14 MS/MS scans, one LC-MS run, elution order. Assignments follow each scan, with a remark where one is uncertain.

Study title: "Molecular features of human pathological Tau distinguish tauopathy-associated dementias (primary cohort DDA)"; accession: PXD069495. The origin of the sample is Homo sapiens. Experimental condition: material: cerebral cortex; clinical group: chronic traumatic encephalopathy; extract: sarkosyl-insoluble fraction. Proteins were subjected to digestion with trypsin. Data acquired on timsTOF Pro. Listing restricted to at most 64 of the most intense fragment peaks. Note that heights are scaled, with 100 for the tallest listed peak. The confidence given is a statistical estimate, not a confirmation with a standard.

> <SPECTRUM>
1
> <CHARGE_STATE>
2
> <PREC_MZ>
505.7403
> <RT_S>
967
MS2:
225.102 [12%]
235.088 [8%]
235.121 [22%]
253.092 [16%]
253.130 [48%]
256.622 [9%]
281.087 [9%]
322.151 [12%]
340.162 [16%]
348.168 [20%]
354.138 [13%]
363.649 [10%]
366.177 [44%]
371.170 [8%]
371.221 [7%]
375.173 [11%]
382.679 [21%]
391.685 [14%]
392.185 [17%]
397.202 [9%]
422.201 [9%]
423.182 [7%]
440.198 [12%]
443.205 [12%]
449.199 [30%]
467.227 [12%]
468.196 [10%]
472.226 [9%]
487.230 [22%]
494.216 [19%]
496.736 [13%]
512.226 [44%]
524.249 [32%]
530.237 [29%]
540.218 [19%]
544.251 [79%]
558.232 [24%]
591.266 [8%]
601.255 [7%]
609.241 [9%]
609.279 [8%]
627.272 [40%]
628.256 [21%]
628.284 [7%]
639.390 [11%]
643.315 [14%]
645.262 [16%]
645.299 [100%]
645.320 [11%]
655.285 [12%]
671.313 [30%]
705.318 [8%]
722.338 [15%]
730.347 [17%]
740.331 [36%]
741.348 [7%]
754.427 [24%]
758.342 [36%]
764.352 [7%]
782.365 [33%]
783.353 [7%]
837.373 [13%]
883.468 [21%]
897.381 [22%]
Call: IDHTGFSPH [very strong, 99%]
Modifications: none
Protein match: Gamma-adducin (ADD3, Q9UEY8)
Residues: 208-216
Species: Homo sapiens
Identified fragments:
235.121,y2-H2O
253.092,internal DH
253.130,y2
322.151,y3-H2O
340.162,y3
348.168,b3-H2O
354.138,internal DHT
366.177,b3
382.679,y7-H2O++
391.685,y7++
440.198,y8-H2O++
443.205,internal HTGF
449.199,y8++
467.227,b4
487.230,y4
496.736,precursor-H2O++
524.249,b5
544.251,y5
645.299,y6
671.313,b6
730.347,a7
740.331,b7-H2O
758.342,b7
764.352,y7-H2O
782.365,y7
837.373,b8-H2O
897.381,y8

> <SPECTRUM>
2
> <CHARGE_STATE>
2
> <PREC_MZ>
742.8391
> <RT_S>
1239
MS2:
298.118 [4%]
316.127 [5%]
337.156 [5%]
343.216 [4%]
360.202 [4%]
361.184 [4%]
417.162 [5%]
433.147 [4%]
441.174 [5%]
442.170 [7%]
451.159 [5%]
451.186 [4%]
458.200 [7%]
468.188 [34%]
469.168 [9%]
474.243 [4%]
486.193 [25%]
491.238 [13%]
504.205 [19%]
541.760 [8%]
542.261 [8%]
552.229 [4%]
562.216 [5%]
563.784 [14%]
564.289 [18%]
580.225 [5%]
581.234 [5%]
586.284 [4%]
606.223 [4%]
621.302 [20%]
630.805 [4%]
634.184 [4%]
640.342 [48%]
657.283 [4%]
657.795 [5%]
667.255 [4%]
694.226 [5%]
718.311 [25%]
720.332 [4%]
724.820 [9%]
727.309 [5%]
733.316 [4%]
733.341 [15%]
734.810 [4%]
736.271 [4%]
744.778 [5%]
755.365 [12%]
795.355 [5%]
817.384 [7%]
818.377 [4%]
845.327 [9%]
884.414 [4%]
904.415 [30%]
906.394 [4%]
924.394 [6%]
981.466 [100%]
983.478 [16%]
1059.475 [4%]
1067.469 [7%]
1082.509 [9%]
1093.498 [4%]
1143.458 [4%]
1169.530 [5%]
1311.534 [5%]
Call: GGGGSSTPEDPAEAPR [strong, 90%]
Modifications: none
Protein match: Brevican core protein (BCAN, Q96GW7)
Residues: 414-429
Species: Homo sapiens
Identified fragments:
298.118,b5-H2O
316.127,b5
486.193,b7-H2O
491.238,y9++
504.205,b7
541.760,y10++
542.261,y10++ isotope
640.342,y6
755.365,y7
845.327,b10
884.414,y8
981.466,y9
1082.509,y10
1169.530,y11

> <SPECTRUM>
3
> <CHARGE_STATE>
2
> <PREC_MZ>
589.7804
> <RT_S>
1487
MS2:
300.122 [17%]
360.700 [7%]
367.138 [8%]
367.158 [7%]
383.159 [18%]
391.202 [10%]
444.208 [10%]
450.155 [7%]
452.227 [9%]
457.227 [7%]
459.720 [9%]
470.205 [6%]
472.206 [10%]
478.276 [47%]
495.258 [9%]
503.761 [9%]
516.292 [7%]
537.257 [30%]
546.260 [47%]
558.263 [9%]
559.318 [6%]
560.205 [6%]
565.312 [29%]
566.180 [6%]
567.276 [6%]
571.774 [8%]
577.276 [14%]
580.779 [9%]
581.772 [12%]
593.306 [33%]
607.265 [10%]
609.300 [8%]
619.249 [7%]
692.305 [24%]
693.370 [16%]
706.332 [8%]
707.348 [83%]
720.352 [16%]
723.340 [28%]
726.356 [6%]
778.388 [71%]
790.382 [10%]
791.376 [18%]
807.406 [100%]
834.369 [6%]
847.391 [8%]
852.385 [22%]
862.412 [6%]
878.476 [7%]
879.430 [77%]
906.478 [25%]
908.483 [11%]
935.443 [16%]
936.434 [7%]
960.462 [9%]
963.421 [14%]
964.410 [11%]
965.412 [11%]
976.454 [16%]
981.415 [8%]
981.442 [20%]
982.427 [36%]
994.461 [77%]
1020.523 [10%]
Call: SPDTANDGFVR [very strong, 99%]
Modifications: none
Identified fragments:
300.122,b3
383.159,b4-H2O
444.208,a5
472.206,b5
478.276,y4
537.257,y10-H2O++
546.260,y10++
580.779,precursor-H2O++
593.306,y5
707.348,y6
778.388,y7
862.412,y8-NH3
879.430,y8
976.454,y9-H2O
994.461,y9

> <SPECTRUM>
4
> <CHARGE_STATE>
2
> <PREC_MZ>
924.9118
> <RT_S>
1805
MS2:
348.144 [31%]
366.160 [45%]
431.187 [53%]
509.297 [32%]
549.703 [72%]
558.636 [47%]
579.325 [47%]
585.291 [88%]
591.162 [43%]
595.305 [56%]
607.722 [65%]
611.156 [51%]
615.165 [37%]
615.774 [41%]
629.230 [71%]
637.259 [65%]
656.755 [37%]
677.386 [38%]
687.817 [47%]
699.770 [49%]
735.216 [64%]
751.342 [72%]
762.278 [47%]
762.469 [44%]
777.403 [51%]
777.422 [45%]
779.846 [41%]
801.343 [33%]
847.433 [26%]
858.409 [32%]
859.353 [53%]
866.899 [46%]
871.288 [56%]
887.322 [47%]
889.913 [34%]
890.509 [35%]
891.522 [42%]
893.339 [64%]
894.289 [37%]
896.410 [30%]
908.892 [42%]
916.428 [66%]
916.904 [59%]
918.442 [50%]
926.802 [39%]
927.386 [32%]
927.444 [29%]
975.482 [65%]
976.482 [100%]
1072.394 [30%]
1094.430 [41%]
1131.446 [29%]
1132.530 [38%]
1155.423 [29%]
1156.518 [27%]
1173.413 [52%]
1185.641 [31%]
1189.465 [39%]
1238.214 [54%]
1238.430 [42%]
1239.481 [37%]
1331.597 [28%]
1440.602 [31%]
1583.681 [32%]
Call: HNNC[+47.9847]M[+15.9949]ASHLTPAVYAR [weak, 40%]; alternatively anything else [weak, 60%]
Identified fragments:
348.144,b3-H2O
579.325,y5
735.216,b6
777.422,y7
890.509,y8
1072.394,b9
1155.423,b10-H2O
1185.641,y11
1440.602,b13

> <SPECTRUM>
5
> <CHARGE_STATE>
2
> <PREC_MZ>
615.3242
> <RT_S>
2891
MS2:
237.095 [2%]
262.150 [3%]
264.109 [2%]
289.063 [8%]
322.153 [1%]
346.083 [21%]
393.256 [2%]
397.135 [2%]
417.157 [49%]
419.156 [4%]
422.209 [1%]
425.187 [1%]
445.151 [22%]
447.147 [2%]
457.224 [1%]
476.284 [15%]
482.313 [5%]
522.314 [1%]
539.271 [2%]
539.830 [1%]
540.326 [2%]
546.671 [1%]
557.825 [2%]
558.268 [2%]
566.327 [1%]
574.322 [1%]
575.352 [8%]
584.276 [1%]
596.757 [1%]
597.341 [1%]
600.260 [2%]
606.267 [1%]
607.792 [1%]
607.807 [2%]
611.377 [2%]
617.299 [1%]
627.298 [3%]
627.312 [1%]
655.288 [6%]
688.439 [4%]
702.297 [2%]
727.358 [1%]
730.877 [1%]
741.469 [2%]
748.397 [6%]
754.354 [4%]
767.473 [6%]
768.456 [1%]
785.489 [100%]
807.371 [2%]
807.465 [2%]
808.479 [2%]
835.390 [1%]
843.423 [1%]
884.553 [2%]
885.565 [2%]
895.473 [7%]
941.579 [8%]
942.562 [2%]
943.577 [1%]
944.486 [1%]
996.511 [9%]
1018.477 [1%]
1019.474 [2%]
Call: C[+47.9847]HGVPLVTISR [strong, 90%]
Modifications: trioxidation on C1
Identified fragments:
262.150,y2
289.063,b2
346.083,b3
417.157,a4
445.151,b4
476.284,y4
539.830,y10++
575.352,y5
611.377,internal PLVTIS
627.298,a6
655.288,b6
688.439,y6
754.354,b7
767.473,y7-H2O
768.456,y7-NH3
785.489,y7
884.553,y8
941.579,y9

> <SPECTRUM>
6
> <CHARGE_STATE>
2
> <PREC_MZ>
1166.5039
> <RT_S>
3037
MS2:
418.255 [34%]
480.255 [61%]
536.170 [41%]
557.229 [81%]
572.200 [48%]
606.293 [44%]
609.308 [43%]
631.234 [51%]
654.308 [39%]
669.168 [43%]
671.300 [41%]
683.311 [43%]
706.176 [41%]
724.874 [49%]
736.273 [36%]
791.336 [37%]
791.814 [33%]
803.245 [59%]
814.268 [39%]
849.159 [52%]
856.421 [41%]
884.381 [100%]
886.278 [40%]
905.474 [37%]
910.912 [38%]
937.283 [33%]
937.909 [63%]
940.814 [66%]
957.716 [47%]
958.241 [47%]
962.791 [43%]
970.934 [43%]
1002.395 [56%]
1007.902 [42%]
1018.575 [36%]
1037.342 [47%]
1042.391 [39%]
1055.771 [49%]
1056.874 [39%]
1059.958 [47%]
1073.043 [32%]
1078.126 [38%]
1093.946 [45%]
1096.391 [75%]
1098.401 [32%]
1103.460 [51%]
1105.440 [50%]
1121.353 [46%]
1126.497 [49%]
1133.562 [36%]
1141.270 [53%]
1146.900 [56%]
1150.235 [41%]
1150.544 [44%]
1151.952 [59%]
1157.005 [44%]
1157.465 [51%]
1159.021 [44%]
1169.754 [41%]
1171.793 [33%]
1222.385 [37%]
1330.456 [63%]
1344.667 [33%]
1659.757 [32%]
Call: unknown

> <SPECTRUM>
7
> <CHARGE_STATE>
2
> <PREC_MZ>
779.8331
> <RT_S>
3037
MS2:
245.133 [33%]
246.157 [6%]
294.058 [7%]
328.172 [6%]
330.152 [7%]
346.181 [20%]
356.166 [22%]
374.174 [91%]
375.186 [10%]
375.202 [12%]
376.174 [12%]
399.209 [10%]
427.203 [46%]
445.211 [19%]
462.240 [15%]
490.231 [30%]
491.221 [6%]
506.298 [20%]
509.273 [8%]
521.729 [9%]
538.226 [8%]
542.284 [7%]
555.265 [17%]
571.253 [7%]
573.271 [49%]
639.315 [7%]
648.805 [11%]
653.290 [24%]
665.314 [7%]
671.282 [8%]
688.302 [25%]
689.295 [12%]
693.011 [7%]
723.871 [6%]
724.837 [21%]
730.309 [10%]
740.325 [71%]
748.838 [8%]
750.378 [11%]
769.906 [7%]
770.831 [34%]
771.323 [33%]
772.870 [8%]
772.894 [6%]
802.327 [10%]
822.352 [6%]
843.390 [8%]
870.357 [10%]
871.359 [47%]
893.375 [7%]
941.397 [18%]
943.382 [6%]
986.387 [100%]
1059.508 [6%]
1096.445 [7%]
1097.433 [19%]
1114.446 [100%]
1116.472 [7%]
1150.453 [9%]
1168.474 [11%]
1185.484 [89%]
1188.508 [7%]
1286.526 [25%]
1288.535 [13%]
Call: [+27.9949]-MLTAQDMSYDEAR [strong, 90%]
Modifications: formylation on the N-terminus
Protein match: Spectrin beta chain, non-erythrocytic 1 (SPTBN1, Q01082)
Residues: 1295-1307
Species: Homo sapiens
Identified fragments:
245.133,a2
246.157,y2
346.181,a3
356.166,b3-H2O
374.174,b3
375.202,y3
427.203,b4-H2O
445.211,b4
490.231,y4
555.265,b5-H2O
573.271,b5
653.290,y5
671.282,b6-NH3
688.302,b6
740.325,y6
770.831,precursor-H2O++
771.323,precursor-NH3++
871.359,y7
986.387,y8
1096.445,y9-H2O
1097.433,y9-NH3
1114.446,y9
1168.474,y10-NH3
1185.484,y10
1286.526,y11

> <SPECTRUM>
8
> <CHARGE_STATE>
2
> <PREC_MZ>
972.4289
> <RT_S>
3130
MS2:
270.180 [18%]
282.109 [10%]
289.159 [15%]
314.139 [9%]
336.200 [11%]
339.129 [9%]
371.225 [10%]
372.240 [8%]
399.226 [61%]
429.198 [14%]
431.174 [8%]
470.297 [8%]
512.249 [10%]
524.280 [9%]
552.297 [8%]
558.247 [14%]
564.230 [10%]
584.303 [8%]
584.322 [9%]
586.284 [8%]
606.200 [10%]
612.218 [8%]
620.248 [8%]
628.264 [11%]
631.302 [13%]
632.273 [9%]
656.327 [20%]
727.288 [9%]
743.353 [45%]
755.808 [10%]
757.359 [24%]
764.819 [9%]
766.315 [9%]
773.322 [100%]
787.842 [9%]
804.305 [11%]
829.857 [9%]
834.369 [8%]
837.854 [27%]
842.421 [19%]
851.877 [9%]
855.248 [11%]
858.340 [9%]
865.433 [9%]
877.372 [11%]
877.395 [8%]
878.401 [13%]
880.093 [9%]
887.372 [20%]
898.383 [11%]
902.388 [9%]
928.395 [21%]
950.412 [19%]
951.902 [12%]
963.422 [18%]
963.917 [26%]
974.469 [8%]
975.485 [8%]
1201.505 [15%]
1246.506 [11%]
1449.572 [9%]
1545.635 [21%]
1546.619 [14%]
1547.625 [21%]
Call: LGVEPSDDDC[+71.0371]VSVQHVC[+71.0371] [very strong, 99%]
Modifications: propionamide on C10 and propionamide on C17
Protein match: Hexokinase-1 (HK1, P19367)
Residues: 359-375
Species: Homo sapiens
Identified fragments:
270.180,b3
399.226,b4
429.198,y3
656.327,y5
743.353,y6
764.819,y13-NH3++
773.322,y13++
837.854,y14++
842.421,y7
887.372,y15++
928.395,b9
963.422,precursor-H2O++
963.917,precursor-NH3++
1201.505,b11
1246.506,y10
1545.635,y13

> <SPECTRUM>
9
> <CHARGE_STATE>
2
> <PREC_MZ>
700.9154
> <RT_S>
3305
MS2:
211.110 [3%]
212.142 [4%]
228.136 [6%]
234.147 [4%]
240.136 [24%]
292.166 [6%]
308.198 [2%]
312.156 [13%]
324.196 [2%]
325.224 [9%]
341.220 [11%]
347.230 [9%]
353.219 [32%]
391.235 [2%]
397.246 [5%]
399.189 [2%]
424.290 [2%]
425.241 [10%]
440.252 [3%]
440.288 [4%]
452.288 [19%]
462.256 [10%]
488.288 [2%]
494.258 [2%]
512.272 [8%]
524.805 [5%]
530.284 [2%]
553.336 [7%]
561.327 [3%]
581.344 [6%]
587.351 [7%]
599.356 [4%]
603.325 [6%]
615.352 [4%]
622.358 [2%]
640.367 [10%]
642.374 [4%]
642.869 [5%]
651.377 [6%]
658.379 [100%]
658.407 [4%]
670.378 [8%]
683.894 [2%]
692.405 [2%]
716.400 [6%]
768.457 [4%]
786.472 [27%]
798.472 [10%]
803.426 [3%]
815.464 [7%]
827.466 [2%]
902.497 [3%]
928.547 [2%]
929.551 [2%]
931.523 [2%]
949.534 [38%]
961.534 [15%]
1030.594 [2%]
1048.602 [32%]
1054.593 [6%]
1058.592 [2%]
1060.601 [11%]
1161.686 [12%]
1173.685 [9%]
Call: VQIQN[+0.9840]KKVDISK [weak, 60%]; alternatively VQIQ[+0.9840]NKKVDISK [very weak, 35%]
The peaks do not settle the modification site.
Protein match: Microtubule-associated protein 4 (MAP4, P27816)
Residues: 1023-1034
Species: Homo sapiens
Identified fragments for the leading candidate:
211.110,b2-NH3
228.136,b2
234.147,y2
324.196,b3-NH3
341.220,b3
347.230,y3
462.256,y4
561.327,y5
587.351,y10++
642.374,y11-H2O++
642.869,y11-NH3++
651.377,y11++
692.405,precursor-NH3++
1054.593,b9
1060.601,y9
1173.685,y10

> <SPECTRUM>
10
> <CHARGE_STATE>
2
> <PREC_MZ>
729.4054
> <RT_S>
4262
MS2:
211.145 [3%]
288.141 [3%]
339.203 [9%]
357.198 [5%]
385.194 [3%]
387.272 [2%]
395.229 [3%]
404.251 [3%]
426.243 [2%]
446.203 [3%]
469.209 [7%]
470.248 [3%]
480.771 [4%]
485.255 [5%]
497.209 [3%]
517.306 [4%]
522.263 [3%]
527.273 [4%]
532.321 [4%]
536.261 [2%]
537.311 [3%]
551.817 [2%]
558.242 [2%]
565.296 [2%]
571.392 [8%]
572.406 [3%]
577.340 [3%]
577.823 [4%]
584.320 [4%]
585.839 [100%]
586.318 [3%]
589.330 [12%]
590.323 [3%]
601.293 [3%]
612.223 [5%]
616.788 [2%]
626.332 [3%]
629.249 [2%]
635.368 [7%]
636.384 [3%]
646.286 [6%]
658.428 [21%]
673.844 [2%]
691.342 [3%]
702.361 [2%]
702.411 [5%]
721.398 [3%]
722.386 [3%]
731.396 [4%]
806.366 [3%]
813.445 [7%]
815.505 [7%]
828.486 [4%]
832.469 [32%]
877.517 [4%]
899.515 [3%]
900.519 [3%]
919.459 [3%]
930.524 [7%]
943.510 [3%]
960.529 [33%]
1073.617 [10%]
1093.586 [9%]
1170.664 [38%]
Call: MGVPLQC[+71.0371]SALLVR [very strong, 99%]
Modifications: propionamide on C7
Protein match: Glutamate decarboxylase 2 (GAD2, Q05329)
Residues: 398-410
Species: Homo sapiens
Identified fragments:
211.145,internal PL
288.141,b3
339.203,internal PLQ
357.198,a4
385.194,b4
387.272,y3
480.771,y8++
537.311,y9++
571.392,y5
585.839,y10++
626.332,b6
635.368,y11++
658.428,y6
832.469,y7
943.510,y8-NH3
960.529,y8
1073.617,y9
1170.664,y10

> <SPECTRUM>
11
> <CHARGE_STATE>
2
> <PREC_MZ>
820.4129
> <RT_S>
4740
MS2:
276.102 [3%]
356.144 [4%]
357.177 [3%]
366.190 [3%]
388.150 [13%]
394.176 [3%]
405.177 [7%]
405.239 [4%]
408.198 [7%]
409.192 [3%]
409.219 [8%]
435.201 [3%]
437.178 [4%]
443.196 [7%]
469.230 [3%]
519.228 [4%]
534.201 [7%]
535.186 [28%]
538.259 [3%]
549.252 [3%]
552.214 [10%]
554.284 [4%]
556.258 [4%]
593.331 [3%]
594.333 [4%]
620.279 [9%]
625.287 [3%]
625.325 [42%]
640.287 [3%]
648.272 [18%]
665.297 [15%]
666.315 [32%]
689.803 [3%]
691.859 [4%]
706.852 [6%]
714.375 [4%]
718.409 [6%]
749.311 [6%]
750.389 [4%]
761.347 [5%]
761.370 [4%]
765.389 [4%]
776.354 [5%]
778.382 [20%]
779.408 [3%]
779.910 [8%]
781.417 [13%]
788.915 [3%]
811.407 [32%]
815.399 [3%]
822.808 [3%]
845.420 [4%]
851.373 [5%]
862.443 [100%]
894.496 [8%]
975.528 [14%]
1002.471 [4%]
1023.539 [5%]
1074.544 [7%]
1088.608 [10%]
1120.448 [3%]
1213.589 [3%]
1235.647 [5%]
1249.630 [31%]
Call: QEFM[+15.9949]ILPVGAESFR [very strong, 99%]
Modifications: oxidation on M4
Protein match: Gamma-enolase (ENO2, P09104)
Residues: 166-179
Species: Homo sapiens
Identified fragments:
357.177,internal VGAE
388.150,b3-NH3
405.177,b3
408.198,internal FM[+15.9949]I
409.219,y3
534.201,b4-H2O
535.186,b4-NH3
538.259,y4
552.214,b4
648.272,b5-NH3
665.297,b5
666.315,y6
691.859,y12++
750.389,a6
761.347,b6-NH3
765.389,y7
778.382,b6
811.407,precursor-H2O++
845.420,y8-NH3
862.443,y8
975.528,y9
1088.608,y10
1213.589,b11-H2O
1235.647,y11

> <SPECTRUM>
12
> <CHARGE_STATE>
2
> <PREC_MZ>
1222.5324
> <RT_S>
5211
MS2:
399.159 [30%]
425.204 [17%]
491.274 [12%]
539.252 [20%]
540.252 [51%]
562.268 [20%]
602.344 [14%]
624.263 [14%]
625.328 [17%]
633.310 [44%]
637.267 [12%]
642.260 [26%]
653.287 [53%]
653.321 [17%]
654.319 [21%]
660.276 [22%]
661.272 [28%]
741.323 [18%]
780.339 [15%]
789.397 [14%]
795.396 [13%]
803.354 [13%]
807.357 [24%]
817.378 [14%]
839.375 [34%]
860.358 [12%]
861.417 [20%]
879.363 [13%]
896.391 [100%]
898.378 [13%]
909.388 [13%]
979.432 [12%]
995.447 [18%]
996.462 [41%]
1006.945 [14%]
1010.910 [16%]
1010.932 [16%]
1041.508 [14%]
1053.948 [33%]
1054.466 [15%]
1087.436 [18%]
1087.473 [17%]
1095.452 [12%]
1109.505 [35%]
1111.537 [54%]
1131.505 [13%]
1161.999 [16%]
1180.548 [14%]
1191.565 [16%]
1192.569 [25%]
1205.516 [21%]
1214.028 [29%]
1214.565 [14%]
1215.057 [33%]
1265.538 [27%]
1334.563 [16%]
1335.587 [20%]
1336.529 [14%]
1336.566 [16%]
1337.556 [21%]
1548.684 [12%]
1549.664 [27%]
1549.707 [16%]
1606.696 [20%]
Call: VYIN[+0.9840]YYDM[+15.9949]NAANVGWNNSTFA [strong, 85%]; alternatively anything else [very weak, 15%]
Modifications: deamidation on N4 and oxidation on M8
Protein match: Macrophage migration inhibitory factor (MIF, P14174)
Residues: 95-115
Species: Homo sapiens
Identified fragments:
425.204,y4
539.252,y5
653.287,y6
654.319,b5
817.378,b6
839.375,y7
879.363,y8-NH3
896.391,y8
995.447,y9
1109.505,y10
1180.548,y11
1214.028,precursor-NH3++
1548.684,b13

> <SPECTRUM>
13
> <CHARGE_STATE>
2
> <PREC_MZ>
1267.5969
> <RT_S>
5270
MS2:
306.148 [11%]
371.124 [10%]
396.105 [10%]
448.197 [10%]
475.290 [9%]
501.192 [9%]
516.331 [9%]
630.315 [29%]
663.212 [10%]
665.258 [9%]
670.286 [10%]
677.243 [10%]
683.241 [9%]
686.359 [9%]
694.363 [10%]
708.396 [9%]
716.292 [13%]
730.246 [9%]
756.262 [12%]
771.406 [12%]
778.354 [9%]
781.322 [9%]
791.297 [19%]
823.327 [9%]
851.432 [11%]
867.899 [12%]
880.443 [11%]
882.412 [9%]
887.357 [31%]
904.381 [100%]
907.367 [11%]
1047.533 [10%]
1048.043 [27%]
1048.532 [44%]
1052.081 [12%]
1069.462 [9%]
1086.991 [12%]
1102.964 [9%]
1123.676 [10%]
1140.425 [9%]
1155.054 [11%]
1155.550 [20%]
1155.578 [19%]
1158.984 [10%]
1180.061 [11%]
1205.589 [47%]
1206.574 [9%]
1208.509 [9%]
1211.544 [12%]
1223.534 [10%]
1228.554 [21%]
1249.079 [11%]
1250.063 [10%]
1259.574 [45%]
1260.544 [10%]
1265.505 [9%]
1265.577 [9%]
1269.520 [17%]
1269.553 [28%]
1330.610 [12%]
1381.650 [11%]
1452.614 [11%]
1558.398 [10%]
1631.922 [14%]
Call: DGGQN[+0.9840]GFNIPQVTPC[+71.0371]PEVGEYLK [moderate, 80%]; alternatively anything else [very weak, 20%]
Identified fragments:
708.396,y6
791.297,b8
887.357,b9-NH3
904.381,b9
1205.589,y10
1211.544,b12-NH3
1228.554,b12

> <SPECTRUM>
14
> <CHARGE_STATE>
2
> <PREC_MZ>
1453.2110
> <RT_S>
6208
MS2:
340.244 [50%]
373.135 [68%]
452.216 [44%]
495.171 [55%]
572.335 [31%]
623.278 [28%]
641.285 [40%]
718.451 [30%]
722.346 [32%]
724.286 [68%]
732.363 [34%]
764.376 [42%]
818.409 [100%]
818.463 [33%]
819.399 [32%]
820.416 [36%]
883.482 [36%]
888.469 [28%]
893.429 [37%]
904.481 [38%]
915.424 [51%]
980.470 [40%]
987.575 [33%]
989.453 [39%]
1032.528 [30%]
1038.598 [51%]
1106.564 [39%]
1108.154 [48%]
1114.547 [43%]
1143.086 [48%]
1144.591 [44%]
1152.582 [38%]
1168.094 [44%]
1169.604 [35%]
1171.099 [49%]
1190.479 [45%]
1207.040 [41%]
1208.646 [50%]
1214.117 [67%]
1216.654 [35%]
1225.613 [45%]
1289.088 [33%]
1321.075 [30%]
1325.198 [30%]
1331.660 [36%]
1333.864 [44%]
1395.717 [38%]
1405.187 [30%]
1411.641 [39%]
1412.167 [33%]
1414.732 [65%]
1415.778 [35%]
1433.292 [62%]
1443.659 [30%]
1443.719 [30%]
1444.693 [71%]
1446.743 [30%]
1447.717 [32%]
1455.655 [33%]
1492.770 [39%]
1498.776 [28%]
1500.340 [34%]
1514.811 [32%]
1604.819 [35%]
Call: unidentified